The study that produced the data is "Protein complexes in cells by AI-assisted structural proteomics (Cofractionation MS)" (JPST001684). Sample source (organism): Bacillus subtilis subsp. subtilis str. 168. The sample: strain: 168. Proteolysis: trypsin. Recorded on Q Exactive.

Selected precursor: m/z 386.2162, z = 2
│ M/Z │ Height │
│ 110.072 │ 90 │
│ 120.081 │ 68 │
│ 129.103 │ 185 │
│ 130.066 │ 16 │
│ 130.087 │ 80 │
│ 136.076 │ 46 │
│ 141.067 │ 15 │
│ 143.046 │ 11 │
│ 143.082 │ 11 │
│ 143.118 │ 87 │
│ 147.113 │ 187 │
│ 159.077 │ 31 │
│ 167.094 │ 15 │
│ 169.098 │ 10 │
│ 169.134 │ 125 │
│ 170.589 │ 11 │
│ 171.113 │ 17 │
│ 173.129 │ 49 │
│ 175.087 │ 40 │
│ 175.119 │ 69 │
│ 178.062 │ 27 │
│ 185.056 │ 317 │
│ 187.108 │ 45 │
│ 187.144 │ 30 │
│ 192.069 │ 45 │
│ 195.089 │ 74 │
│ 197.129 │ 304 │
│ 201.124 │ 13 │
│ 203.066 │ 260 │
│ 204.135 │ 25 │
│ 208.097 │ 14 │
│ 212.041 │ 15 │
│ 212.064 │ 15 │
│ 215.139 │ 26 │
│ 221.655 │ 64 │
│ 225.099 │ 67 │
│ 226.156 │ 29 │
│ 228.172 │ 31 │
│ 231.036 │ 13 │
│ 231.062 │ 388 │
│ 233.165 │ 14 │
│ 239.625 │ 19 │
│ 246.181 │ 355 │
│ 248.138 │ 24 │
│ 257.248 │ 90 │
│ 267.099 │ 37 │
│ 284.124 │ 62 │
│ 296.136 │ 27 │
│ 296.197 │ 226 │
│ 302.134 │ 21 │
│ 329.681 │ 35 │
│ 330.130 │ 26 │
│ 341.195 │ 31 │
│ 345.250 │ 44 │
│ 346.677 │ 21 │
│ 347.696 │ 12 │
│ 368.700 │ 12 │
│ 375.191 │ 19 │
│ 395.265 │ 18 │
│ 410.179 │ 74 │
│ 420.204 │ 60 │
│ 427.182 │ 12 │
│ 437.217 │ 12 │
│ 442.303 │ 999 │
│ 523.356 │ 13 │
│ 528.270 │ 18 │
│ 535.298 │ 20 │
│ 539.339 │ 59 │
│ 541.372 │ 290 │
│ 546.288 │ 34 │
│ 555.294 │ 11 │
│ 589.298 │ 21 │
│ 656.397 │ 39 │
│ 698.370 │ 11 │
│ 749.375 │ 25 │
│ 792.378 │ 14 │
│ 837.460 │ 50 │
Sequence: DDVPVVK (confidence 99%)
Mods: none; Precursor mass error: +0.6 ppm; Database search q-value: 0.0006; Protein match: Elongation factor Tu (tuf, P33166); Residues: 167-173; Taxon: Bacillus subtilis
Peak labels:
129.10  y1-H2O
130.09  y1-NH3
147.11  y1
169.13  internal-VP-CO
197.13  internal-VP
203.07  a2
221.66  y4(2+)
228.17  y2-H2O
231.06  b2
246.18  y2
296.20  internal-VPV
302.13  a3
330.13  b3
345.25  y3
395.27  internal-VPVV
427.18  b4
442.30  y4
541.37  y5
656.40  y6